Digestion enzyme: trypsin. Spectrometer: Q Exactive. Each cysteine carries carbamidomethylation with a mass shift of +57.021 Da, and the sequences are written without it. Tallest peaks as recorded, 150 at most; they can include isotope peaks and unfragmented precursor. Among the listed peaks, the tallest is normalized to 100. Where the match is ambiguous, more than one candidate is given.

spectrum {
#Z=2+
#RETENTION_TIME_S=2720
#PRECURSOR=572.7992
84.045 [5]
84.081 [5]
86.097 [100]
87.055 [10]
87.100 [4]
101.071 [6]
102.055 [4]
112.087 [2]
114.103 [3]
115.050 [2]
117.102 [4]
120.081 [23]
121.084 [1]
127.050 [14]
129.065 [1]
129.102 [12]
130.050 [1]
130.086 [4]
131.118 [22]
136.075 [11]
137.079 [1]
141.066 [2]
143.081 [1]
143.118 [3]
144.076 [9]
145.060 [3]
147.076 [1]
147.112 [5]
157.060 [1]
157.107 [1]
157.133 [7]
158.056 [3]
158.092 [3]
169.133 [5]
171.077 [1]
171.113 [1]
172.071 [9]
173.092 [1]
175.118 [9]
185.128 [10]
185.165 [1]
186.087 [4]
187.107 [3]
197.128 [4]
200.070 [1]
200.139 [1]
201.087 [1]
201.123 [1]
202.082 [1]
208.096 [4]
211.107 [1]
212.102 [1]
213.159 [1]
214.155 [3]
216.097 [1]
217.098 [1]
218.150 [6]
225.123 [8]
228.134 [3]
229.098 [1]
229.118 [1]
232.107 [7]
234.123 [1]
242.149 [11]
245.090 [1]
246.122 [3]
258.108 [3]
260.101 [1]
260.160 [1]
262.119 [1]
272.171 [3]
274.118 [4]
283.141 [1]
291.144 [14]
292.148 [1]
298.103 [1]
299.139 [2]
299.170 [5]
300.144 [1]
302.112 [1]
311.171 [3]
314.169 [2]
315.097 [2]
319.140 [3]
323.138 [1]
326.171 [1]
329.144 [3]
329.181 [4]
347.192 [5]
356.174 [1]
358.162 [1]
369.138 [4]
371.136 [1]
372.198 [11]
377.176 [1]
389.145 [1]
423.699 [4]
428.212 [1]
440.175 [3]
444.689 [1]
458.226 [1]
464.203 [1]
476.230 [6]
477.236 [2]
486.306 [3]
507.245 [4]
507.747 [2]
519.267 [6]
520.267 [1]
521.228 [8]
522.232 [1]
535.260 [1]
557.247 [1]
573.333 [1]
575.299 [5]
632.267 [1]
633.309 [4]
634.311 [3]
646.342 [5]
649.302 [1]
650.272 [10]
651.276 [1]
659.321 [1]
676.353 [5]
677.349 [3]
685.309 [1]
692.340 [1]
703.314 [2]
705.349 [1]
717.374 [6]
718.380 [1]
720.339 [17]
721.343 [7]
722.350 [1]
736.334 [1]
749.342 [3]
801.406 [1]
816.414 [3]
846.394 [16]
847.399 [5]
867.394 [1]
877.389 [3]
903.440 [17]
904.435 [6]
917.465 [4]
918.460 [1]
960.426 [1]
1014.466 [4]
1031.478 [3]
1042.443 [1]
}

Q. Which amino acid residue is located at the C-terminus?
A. It is lysine (K).

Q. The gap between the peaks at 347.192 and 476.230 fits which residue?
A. Between the peaks lies a gap of 129.038, matching glutamate (E), for which the residue mass is 129.043.

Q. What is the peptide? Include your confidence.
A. IQGEAAVEEAK
Est. probability: 90%

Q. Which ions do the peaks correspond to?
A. 147.112: y1; 218.150: y2; 347.192: y3; 476.230: y4; 575.299: y5; 646.342: y6; 717.374: y7; 903.440: y9; 242.149: b2; 299.170: b3; 428.212: b4; 129.102: y1-H2O; 130.086: y1-NH3; 200.139: y2-H2O; 201.123: y2-NH3; 329.181: y3-H2O; 458.226: y4-H2O; 1014.466: y10-NH3; 507.245: y10-H2O++; 225.123: b2-NH3; 214.155: a2; 258.108: int(GEA); 329.144: int(GEAA); 358.162: int(VEE); 84.045: Imm-E-H2O; 84.081: Imm-K-NH3; 86.097: Imm-L/I; 101.071: Imm-Q; 102.055: Imm-E; 87.100: Imm-L/I isotope; 477.236: y4 isotope; 507.747: y10-H2O++ isotope; 718.380: y7 isotope

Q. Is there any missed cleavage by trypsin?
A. Missed sites: 0.

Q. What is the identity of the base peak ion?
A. The peak at m/z 86.097 is the ion Imm-L/I, which here means the immonium ion of leucine or isoleucine.

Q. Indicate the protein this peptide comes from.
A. Major vault protein (mvp, Q6P3L0), residues 739 to 749.